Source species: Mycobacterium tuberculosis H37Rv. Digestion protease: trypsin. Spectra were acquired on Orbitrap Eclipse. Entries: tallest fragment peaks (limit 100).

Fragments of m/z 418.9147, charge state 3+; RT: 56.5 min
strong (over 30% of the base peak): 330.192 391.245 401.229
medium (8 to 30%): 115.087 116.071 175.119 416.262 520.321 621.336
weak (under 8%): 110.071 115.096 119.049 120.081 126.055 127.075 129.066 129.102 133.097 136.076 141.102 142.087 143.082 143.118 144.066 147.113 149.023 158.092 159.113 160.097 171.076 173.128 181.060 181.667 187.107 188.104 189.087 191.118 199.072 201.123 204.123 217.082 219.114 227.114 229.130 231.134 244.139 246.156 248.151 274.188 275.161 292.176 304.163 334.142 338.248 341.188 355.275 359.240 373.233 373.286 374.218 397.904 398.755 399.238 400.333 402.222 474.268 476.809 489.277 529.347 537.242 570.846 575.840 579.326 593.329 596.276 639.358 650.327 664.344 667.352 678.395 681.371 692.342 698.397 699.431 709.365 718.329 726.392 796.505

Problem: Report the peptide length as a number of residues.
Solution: 12 amino acid residues.

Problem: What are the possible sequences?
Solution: NTSRPGLIGIAR (almost certain)

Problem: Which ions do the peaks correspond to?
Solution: {"y4": 416.262, "y1": 175.119, "y10^2": 520.321, "y3": 359.240, "y8": 796.505, "y11^2": 570.846, "y2": 246.156, "y5": 529.347, "y2-17": 229.130, "a7": 698.397, "b7-17": 709.365, "y1-17": 158.092, "b7": 726.392, "a2": 188.104, "y9^2": 476.809, "y8^2": 398.755, "b6-17": 596.276, "b2-17": 199.072, "y4-17": 399.238}

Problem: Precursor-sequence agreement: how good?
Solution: m/z calculated: 418.9141. Resulting error: +1.5 ppm.

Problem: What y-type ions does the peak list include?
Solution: y1, y2, y3, y4, y5, y8, y9, y10 and y11.